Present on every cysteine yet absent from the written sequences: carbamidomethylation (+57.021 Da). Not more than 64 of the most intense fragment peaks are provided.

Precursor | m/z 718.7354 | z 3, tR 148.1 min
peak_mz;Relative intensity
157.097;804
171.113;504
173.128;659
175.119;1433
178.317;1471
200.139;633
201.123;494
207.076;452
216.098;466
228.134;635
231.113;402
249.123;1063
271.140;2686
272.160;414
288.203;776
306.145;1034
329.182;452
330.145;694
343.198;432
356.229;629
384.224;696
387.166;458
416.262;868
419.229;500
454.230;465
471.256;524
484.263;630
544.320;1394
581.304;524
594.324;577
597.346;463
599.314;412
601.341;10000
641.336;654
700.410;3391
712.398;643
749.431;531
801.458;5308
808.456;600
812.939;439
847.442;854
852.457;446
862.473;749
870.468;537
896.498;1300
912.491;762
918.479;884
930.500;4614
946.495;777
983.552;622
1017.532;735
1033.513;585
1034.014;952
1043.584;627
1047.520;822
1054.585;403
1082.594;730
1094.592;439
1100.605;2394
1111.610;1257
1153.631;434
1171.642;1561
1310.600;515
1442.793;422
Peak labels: 175.119 (y1+ +R) | 288.203 (y2+ +L) | 416.262 (y3+ +Q) | 544.320 (y4+ +Q) | 601.341 (y5+ +G) | 700.410 (y6+ +V) | 801.458 (y7+ +T) | 930.500 (y8+ +E) | 1043.584 (y9+ +L) | 1100.605 (y10+ +G) | 1171.642 (y11+ +A) | 1442.793 (y14+ +TGL) | 157.097 (b2+ +GV) | 271.140 (b3+ +N) | 384.224 (b4+ +L) | 471.256 (b5+ +S) | 599.314 (b6+ +Q) | 712.398 (b7+ +I) | 870.468 (b9+ +TG) | 983.552 (b10+ +L) | 1054.585 (b11+ +A) | 1111.610 (b12+ +G) | 912.491 (y8-H2O+) | 1082.594 (y10-H2O+) | 1153.631 (y11-H2O+) | 454.230 (b5-NH3+) | 581.304 (b6-H2O+) | 852.457 (b9-H2O+) | 1094.592 (b12-NH3+) | 356.229 (a4+) | 171.113 (internal GL) | 173.128 (internal LS-CO) | 200.139 (internal NL-CO) | 201.123 (internal LS) | 216.098 (internal SQ) | 228.134 (internal NL) | 272.160 (internal ITG) | 329.182 (internal LSQ) | 343.198 (internal QIT)
Peptide call: GVNLSQITGLAGLETVGQQLR
Estimated probability: 99%
Mods: none | Calculated monoisotopic mass: 2153.1804 Da | Explained intensity: 74% | Backbone bonds with an ion: 18 of 20

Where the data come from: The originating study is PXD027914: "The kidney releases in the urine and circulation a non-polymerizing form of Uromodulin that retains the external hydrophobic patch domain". Sample details: organism: Homo sapiens; method: Orbitrap Fusion Lumos, trypsin digest, EThcD. The protease used was trypsin. Note that fragmentation was by HCD.